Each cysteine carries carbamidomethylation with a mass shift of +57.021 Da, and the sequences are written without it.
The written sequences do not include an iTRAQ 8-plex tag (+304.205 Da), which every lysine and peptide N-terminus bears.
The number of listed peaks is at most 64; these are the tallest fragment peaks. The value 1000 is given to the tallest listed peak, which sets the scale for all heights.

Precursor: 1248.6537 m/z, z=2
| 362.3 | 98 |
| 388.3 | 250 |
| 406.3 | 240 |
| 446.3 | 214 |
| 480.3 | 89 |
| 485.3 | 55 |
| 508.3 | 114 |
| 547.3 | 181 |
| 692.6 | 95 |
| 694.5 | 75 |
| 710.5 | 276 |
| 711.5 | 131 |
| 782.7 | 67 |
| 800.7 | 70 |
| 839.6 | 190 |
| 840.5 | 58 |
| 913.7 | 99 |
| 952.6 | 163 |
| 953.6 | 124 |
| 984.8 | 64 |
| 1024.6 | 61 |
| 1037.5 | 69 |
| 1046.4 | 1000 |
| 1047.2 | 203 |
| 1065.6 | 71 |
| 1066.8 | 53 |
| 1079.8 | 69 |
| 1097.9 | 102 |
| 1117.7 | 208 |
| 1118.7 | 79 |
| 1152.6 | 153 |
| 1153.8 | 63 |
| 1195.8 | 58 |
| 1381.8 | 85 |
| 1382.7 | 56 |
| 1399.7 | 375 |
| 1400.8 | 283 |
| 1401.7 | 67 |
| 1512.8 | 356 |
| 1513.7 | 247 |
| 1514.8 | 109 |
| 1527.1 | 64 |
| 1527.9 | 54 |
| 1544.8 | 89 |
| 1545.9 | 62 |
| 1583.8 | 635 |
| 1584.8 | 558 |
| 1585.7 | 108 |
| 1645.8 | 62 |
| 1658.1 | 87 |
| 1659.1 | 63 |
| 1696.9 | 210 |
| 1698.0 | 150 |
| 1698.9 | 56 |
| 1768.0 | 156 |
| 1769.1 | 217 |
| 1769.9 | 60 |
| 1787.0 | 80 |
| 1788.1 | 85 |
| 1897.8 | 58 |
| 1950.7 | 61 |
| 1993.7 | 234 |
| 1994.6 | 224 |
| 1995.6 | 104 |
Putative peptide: TPPEAIALCSSLLEYTPSSR [very strong]
Monoisotopic mass: 2495.2884 Da
Intensity explained: 72%
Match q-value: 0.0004
Source protein: Glycogen synthase kinase-3 alpha (Gsk3a, P18265)
Position in protein: 372-391
Precursor neutral mass: 2495.293 Da
Order not shown by the fragments: P2-E4, C9-S10, P17-R20
Fragment annotation:
406.3	b1
446.3	y4
485.3	b2-H2O
547.3	y5
710.5	y6
782.7	b5-H2O
800.7	b5
839.6	y7
840.5	y7 iso1
913.7	b6
952.6	y8
953.6	y8 iso1
984.8	b7
1046.4	y19(2+)
1065.6	y9
1066.8	y9 iso1
1079.8	b8-H2O
1097.9	b8
1152.6	y10
1153.8	y10 iso1
1381.8	y12-H2O
1399.7	y12
1400.8	y12 iso1
1512.8	y13
1513.7	y13 iso1
1544.8	b12
1545.9	b12 iso1
1583.8	y14
1584.8	y14 iso1
1658.1	b13
1659.1	b13 iso1
1696.9	y15
1698.0	y15 iso1
1768.0	y16
1769.1	b14-H2O
1769.9	b14-H2O iso1
1787.0	b14
1788.1	b14 iso1

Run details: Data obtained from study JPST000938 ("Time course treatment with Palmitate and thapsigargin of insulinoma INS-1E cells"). Organism of origin: Rattus rattus. The sample: material: INS-1E insulinoma cells; strain: INS-1E. Peptides were generated by digestion with trypsin. Instrument and fragmentation method: LTQ Orbitrap Velos, CID. Fragment masses are of low resolution, good to about 0.5 m/z.